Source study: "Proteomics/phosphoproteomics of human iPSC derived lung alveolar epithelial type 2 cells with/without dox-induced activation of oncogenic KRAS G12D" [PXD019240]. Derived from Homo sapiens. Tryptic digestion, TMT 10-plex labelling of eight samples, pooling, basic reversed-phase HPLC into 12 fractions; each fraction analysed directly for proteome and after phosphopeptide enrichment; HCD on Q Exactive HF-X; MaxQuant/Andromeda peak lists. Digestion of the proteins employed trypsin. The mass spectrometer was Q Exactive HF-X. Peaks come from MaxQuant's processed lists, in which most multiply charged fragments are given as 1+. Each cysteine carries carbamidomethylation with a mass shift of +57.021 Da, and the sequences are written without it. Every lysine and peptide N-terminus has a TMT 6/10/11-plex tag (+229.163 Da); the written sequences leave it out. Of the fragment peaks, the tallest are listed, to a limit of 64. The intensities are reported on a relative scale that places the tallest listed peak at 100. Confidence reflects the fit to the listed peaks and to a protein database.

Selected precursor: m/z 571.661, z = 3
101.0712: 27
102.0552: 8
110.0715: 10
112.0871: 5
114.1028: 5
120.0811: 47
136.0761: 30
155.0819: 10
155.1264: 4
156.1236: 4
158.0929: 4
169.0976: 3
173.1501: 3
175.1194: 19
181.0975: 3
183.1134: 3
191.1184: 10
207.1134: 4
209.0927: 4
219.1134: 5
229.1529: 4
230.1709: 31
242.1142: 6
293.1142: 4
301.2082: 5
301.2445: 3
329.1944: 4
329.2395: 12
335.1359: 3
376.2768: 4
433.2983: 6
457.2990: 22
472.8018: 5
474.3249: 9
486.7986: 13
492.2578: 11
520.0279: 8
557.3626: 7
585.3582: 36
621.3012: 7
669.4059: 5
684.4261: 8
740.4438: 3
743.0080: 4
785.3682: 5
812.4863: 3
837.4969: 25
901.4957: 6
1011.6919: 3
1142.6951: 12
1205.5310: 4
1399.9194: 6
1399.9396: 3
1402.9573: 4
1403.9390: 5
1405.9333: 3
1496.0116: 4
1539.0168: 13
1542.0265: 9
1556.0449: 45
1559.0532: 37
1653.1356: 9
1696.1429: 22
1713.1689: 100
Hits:
1) VQQVQPAM(+15.99)QAVIR 0.99
Chemical formula: C71[13C]4H130N21[15N]O21S | Monoisotopic mass: 1711.9606 Da | Intensity explained: 29% | Cleavages seen: 6 of 12 | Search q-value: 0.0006 | From protein: Protein Niban 2 (NIBAN2, Q96TA1) | Protein positions: 294-306 | Taxon: Homo sapiens | Residues the ladder does not order: P6-I12
Peak assignments:
101.0712: 27 "imm(Q)"
102.0552: 8 "unknown"
110.0715: 10 "unknown"
112.0871: 5 "imm(R-NH3)"
114.1028: 5 "unknown"
120.0811: 47 "unknown"
136.0761: 30 "unknown"
155.0819: 10 "unknown"
155.1264: 4 "unknown"
156.1236: 4 "unknown"
158.0929: 4 "y1-NH3"
169.0976: 3 "unknown"
173.1501: 3 "unknown"
175.1194: 19 "y1"
181.0975: 3 "unknown"
183.1134: 3 "unknown"
191.1184: 10 "unknown"
207.1134: 4 "unknown"
209.0927: 4 "unknown"
219.1134: 5 "unknown"
229.1529: 4 "unknown"
230.1709: 31 "intact tag"
242.1142: 6 "unknown"
293.1142: 4 "unknown"
301.2082: 5 "unknown"
301.2445: 3 "a1"
329.1944: 4 "unknown"
329.2395: 12 "b1"
335.1359: 3 "unknown"
376.2768: 4 "unknown"
433.2983: 6 "unknown"
457.2990: 22 "b2"
472.8018: 5 "unknown"
474.3249: 9 "unknown"
486.7986: 13 "unknown"
492.2578: 11 "unknown"
520.0279: 8 "unknown"
557.3626: 7 "a3"
585.3582: 36 "b3"
621.3012: 7 "unknown"
669.4059: 5 "y6-CH4SO"
684.4261: 8 "b4"
740.4438: 3 "y7-CH4SO"
743.0080: 4 "unknown"
785.3682: 5 "unknown"
812.4863: 3 "b5"
837.4969: 25 "y8-CH4SO"
901.4957: 6 "y8"
1011.6919: 3 "unknown"
1142.6951: 12 "unknown"
1205.5310: 4 "unknown"
1399.9194: 6 "unknown"
1399.9396: 3 "unknown"
1402.9573: 4 "unknown"
1403.9390: 5 "unknown"
1405.9333: 3 "unknown"
1496.0116: 4 "unknown"
1539.0168: 13 "unknown"
1542.0265: 9 "unknown"
1556.0449: 45 "unknown"
1559.0532: 37 "unknown"
1653.1356: 9 "unknown"
1696.1429: 22 "unknown"
1713.1689: 100 "unknown"